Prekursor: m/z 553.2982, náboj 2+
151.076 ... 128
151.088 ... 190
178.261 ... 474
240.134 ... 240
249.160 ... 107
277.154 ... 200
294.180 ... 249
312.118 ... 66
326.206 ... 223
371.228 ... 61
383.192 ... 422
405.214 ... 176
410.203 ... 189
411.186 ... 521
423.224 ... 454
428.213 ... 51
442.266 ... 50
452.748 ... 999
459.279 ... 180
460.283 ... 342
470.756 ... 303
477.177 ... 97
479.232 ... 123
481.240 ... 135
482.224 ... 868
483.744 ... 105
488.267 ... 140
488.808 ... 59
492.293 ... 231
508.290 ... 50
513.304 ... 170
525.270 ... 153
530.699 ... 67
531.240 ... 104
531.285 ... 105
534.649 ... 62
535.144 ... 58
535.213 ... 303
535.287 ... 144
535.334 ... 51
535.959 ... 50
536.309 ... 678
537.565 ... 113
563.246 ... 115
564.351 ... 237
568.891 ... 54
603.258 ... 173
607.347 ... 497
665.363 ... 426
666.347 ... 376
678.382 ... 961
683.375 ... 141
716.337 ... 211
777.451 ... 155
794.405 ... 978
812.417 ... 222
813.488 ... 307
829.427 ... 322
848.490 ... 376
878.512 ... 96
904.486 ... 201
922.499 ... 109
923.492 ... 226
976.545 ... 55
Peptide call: QEAVAAIEKF
Probability correct: 99%
Modifications: none
Matched intensity: 54%
Bonds covered: 8 of 9
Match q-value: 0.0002
From protein: L-serine dehydratase/L-threonine deaminase (SDS, P20132)
Protein's organism: Homo sapiens
Order taken from the database: Q1-E2
Annotation: y2 at 294.180, y3 at 423.224, y4 at 536.309, y5 at 607.347, y6 at 678.382, y7 at 777.451, y8 at 848.490, b4 at 428.213, b7 at 683.375, b8 at 812.417, b9^2 at 470.756, y2-NH3 at 277.154, y3-H2O at 405.214, b3-NH3 at 312.118, b4-H2O at 410.203, b4-NH3 at 411.186, b5-H2O at 481.240, b5-NH3 at 482.224, b7-H2O at 665.363, b7-NH3 at 666.347, b8-H2O at 794.405, b9-H2O at 922.499, b9-NH3 at 923.492, internal IEK at 371.228, internal AIEK at 442.266

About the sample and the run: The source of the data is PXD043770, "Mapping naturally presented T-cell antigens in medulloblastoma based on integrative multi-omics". Sample species: Homo sapiens. Sample conditions: material: brain tumor tissue; clinical group: medulloblastoma; extract: HLA class I immunoprecipitation (W6/32). Digestion: none; peptides measured without protease treatment. Which instrument and fragmentation? Orbitrap Fusion Lumos and CID.